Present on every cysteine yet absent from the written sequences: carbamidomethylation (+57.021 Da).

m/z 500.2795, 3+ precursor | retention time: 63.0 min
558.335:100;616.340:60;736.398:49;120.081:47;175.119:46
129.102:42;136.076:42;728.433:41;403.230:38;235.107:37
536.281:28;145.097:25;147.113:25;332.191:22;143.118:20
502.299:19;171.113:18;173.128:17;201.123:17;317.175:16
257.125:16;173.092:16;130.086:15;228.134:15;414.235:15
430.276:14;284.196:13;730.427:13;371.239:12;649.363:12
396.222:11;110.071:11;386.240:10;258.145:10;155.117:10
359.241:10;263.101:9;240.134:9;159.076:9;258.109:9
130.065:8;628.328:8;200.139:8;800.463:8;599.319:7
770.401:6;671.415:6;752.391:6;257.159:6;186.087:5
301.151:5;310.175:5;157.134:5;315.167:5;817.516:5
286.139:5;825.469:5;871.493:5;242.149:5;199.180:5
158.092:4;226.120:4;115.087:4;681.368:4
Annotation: 616.340 = y6; 129.102 = y1-H2O; 403.230 = y4; 145.097 = a2; 147.113 = y1; 332.191 = y3; 502.299 = y5; 257.125 = internal-AGQ; 173.092 = b2; 130.086 = y1-NH3; 228.134 = internal-VAG; 414.235 = b5; 396.222 = b5-H2O; 386.240 = a5; 258.145 = y2-NH3; 258.109 = internal-DAA; 628.328 = b7; 800.463 = y8; 599.319 = y6-NH3; 770.401 = b9; 752.391 = b9-H2O; 257.159 = y2-H2O; 301.151 = b4; 315.167 = y3-NH3; 286.139 = internal-VDA; 871.493 = y9; 242.149 = internal-AGI; 226.120 = b3-H2O
Call: TAAGIVDAALNVAGQK
Assignment confidence: secure
Modifications: none
Elemental formula: C64H111N19O22
Explained intensity: 39%
Cleavages seen: 11 of 15
Protein: protein disulfide-isomerase (412526, A0A7M7R900)
Species: Apis mellifera
Measured neutral mass: 1497.817 Da
Stretches of unproven order: T1-A2, A3-G4, V6-D7, G14-Q15

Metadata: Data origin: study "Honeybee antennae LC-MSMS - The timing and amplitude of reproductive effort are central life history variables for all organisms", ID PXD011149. Biological source: Apis mellifera. Protein digestion was performed with trypsin. The mass spectrometer used for acquisition was Q Exactive.